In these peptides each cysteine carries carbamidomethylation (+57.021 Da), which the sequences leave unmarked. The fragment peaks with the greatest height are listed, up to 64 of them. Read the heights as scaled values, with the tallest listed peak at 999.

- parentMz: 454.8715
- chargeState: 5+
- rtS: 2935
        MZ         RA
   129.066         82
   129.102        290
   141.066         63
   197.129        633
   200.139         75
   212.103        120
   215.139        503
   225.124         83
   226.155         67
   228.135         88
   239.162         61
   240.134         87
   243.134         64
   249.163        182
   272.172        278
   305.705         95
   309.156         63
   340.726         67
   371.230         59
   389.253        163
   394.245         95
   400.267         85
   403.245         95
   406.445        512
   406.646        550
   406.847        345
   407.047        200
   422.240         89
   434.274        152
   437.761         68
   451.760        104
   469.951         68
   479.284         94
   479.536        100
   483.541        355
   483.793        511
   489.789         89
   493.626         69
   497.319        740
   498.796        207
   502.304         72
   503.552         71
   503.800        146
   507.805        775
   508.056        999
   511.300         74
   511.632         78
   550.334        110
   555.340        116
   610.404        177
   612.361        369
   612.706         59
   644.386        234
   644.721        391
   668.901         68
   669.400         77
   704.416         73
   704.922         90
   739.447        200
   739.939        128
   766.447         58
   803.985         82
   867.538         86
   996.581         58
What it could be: {"ELPPNLKAALNIEKELPKPR": "very strong"}
Mods: none | Chemical formula: C103H176N28O29 | Error: +2.3 ppm | Intensity explained: 56% | Bonds covered: 15 of 19 | From protein: Leucine-rich repeat-containing protein 27 (LRRC27, Q9C0I9) | Position in protein: 286-305 | Species: Homo sapiens | Residues the ladder does not order: E1-L2, P4-L6, P19-R20
Fragment assignments:
497.319 → y4
406.646 → y18^5 isotope
406.445 → y18^5
215.139 → a2
644.721 → y17^3 isotope
612.361 → y10^2
406.847 → y18^5 2nd isotope
272.172 → y2
644.386 → y17^3
498.796 → y8^2
739.447 → y6
407.047 → y18^5 3rd isotope
249.163 → y4^2
610.404 → y5
434.274 → y7^2
739.939 → y13^2
555.340 → y9^2
550.334 → internal PPNLK
305.705 → y5^2
704.922 → y12^2 isotope
422.240 → internal LPPN
489.789 → y8-H2O^2
867.538 → y7
400.267 → y3
225.124 → b2-H2O
803.985 → y14^2
511.632 → b14^3 isotope
669.400 → y11^2 isotope
511.300 → b14^3
704.416 → y12^2
493.626 → y13^3
668.901 → y11^2
469.951 → y12^3
243.134 → b2
309.156 → internal PPN
371.230 → internal IEK
996.581 → y8
766.447 → b14^2

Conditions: In terms of species, the sample is from Homo sapiens. The proteins had been digested by trypsin. Fragmentation | HCD.